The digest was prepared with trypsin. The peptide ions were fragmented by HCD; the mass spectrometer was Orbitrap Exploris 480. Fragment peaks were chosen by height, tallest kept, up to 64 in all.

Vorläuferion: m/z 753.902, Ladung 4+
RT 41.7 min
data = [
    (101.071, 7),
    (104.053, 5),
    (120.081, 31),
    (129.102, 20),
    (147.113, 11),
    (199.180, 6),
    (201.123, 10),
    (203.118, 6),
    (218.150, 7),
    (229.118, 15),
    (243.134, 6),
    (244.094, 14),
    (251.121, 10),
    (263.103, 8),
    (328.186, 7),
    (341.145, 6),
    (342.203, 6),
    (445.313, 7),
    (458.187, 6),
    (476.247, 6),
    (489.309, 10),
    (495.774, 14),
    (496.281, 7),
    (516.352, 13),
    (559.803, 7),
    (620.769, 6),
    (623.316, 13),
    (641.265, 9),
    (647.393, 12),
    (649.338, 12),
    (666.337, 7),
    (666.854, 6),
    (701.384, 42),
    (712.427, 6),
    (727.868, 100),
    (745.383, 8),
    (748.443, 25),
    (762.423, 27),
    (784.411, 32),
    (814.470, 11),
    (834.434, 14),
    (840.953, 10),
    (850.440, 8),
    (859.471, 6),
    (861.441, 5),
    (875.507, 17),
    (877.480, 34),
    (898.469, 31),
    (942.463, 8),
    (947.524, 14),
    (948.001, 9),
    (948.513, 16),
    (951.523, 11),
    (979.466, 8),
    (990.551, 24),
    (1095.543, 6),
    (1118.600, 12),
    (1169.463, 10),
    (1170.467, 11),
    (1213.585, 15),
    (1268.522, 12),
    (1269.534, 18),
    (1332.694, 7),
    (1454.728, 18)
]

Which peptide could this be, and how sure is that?
* FMKELLLDQVDILPENYHIPDGTLAK (confidence 99%)

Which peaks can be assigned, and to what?
147.113 y1 | 218.150 y2 | 489.309 y5 | 701.384 y7 | 814.470 y8 | 951.523 y9 | 1454.728 y13 | 727.868 y13(2+) | 784.411 y14(2+) | 840.953 y15(2+) | 898.469 y16(2+) | 948.001 y17(2+) | 649.338 b5 | 762.423 b6 | 875.507 b7 | 495.774 b8(2+) | 1118.600 b9 | 559.803 b9(2+) | 1332.694 b11 | 666.854 b11(2+) | 129.102 y1-H2O | 201.123 y2-NH3 | 251.121 a2 | 229.118 int LD | 243.134 int EL | 244.094 int DQ | 328.186 int VDI | 341.145 int PEN | 342.203 int LLD | 458.187 int DQVD | 641.265 int PENYH | 101.071 Imm-Q | 104.053 Imm-M | 120.081 Imm-F

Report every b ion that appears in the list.
b5, b6, b7, b8, b9 and b11.

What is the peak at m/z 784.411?
m/z 784.411 is y14(2+): the last 14 residues (LPENYHIPDGTLAK), charge 2+.

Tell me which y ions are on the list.
y1, y2, y5, y7, y8, y9, y13, y14, y15, y16 and y17.

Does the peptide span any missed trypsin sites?
1, C-terminal to K3.